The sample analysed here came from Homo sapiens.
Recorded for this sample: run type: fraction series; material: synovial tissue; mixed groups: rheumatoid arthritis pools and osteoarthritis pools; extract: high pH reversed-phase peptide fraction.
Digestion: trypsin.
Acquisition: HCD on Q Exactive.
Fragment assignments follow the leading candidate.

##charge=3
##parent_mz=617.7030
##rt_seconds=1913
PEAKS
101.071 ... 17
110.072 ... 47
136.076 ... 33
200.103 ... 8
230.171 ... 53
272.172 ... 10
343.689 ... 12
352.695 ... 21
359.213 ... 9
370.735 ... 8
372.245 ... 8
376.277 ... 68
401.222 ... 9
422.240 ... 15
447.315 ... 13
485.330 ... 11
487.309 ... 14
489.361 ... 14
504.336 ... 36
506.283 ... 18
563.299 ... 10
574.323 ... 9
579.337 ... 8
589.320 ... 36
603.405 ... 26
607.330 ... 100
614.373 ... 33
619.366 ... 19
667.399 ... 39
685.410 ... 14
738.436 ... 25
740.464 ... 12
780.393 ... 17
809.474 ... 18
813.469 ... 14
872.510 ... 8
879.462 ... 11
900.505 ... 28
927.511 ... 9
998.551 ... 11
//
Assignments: 376.277 = y1 +K(+229.16) | 489.361 = y2 +I | 603.405 = y3 +N | 740.464 = y4 +H | 370.735 = y4²⁺ | 619.366 = y9²⁺ | 372.245 = b2 +(+229.16)-AA | 485.330 = b3 +L | 614.373 = b4 +E | 685.410 = b5 +A | 813.469 = b6 +Q | 927.511 = b7 +N | 998.551 = b8 +A | 667.399 = b5-H2O | 101.071 = immonium Q | 110.072 = immonium H | 230.171 = intact tag
Possible identities:
1. (+229.16)-AALEAQNALHNIK(+229.16): 99%
Mods: a TMT 6/10/11-plex tag on the N-terminus and a TMT 6/10/11-plex tag on K13
Error: +5.0 ppm
Bonds covered: 11 of 12
Species: Homo sapiens
Precursor neutral mass: 1850.087 Da